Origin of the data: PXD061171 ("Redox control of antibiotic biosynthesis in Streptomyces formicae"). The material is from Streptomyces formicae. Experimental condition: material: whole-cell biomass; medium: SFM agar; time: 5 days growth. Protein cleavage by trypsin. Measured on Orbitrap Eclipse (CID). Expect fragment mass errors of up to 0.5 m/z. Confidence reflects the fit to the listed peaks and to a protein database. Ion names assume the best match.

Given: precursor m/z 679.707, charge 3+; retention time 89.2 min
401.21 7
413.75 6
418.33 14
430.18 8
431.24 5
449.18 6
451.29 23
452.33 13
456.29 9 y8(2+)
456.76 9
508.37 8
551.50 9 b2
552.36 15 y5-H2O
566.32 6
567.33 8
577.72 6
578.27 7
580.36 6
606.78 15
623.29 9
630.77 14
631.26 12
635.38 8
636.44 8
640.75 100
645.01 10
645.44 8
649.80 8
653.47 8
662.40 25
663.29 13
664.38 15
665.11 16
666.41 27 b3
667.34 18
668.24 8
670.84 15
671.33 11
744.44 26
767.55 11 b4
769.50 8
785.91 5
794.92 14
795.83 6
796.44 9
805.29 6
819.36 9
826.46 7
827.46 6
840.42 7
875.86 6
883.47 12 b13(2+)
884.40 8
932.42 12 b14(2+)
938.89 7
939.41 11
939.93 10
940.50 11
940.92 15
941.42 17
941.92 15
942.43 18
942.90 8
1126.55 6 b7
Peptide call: [TMTpro]-FVDTPFDEVLAARPR
Confidence: highly likely, 90%
Formula: C87[13C]7H146N22[15N]2O26
Calculated monoisotopic mass: 2036.1016 Da
Explained intensity: 13%
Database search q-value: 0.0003
Protein: tRNA (Guanosine(18)-2'-O)-methyltransferase (KY5_1394c, A0A291Q479)
Observed mass: 2036.099 Da
Residues the ladder does not order: F1-V2, P5-D7, E8-R13